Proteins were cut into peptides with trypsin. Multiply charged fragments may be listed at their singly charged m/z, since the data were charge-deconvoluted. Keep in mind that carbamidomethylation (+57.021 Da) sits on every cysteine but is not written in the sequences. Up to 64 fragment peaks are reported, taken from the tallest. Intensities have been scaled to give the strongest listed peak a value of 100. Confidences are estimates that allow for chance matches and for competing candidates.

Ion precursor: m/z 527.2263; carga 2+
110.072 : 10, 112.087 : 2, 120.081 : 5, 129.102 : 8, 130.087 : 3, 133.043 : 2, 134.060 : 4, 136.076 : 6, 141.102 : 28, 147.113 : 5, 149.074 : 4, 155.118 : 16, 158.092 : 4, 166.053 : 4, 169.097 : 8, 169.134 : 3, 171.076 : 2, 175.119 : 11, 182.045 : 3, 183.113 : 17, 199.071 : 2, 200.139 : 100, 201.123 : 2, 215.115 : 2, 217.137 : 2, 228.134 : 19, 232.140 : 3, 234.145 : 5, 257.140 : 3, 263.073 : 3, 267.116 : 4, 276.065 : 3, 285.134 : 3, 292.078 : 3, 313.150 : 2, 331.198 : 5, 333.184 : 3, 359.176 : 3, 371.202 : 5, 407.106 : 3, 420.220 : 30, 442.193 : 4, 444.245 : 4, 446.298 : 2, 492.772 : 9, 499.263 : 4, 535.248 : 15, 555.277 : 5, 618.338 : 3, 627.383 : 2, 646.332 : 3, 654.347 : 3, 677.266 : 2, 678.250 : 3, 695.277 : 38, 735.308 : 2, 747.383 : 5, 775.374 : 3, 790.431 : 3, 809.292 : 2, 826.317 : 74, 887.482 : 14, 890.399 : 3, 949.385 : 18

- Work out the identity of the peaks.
  y1 at 175.119; y2 at 232.140; y4 at 420.220; y5 at 535.248; y6 at 695.277; y7 at 826.317; b2 at 228.134; b3 at 359.176; y1-NH3 at 158.092; y2-NH3 at 215.115; y6-H2O at 677.266; y6-NH3 at 678.250; y7-NH3 at 809.292; a2 at 200.139; internal-CD at 276.065; internal-MC at 292.078; internal-MCD at 407.106; immonium R-NH3 at 112.087; immonium C(cam) at 133.043

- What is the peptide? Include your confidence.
  NIMCDSTGR
Confidence: firm

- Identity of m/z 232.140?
  That's y2 at m/z 232.140, in other words the last 2 residues (GR), charge 1+.